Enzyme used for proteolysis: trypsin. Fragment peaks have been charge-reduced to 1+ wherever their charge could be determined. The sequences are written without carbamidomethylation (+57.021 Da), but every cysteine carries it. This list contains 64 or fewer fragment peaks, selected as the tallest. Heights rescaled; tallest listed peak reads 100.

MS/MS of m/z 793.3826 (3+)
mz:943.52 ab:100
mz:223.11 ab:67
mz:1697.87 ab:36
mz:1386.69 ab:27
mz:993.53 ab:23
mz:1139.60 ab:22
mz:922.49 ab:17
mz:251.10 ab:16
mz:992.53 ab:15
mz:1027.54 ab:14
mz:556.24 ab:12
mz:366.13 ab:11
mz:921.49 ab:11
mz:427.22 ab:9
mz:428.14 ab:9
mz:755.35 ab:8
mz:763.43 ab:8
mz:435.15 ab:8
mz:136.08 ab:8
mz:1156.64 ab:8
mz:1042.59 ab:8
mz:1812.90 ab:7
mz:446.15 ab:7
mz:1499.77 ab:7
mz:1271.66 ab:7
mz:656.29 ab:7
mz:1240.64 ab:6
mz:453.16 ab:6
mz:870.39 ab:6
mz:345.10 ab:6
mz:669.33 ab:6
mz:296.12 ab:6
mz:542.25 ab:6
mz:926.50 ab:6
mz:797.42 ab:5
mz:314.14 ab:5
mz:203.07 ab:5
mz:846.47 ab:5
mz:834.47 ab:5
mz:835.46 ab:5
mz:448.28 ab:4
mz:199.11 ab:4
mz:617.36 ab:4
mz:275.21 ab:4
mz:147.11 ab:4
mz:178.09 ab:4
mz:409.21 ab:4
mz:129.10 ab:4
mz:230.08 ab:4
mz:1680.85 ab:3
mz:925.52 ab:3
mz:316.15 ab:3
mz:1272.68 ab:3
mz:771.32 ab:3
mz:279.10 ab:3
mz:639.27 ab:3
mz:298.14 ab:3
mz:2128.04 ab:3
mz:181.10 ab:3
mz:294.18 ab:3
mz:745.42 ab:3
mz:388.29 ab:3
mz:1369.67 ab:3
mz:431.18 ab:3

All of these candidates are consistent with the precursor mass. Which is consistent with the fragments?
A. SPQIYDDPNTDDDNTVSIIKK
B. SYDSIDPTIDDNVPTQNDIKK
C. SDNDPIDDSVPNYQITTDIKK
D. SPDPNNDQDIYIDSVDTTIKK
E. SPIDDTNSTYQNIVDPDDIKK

Choose B, SYDSIDPTIDDNVPTQNDIKK. The matched b and y ions number 3 for A, 18 for B, 4 for C, 3 for D and 5 for E.

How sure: very strong, 99%
Marked peaks: {"y1-H2O+": 129.10, "imm Y": 136.08, "y1+": 147.11, "internal PT-H2O": 181.10, "internal PT": 199.11, "internal DS": 203.07, "a2+": 223.11, "internal DN": 230.08, "b2+": 251.10, "y2+": 275.21, "internal YD": 279.10, "internal DPT-H2O": 296.12, "internal DSI-H2O": 298.14, "internal DPT": 314.14, "internal DSI": 316.15, "internal DDN": 345.10, "b3+": 366.13, "y3+": 388.29, "internal IDPT": 427.22, "internal DSID": 431.18, "b4-H2O+": 435.15, "b4+": 453.16, "internal PTIDD": 542.25, "internal PTQND": 556.24, "y5+": 617.36, "internal PTIDDN": 656.29, "y6+": 745.42, "y7+": 846.47, "y8-H2O+": 925.52, "y8-NH3+": 926.50, "y8+": 943.52, "y9+": 1042.59, "y10-NH3+": 1139.60, "y10+": 1156.64, "y11+": 1271.66, "y12-NH3+": 1369.67, "y12+": 1386.69, "y13+": 1499.77, "y15-NH3+": 1680.85, "y15+": 1697.87, "y16+": 1812.90, "y19+": 2128.04}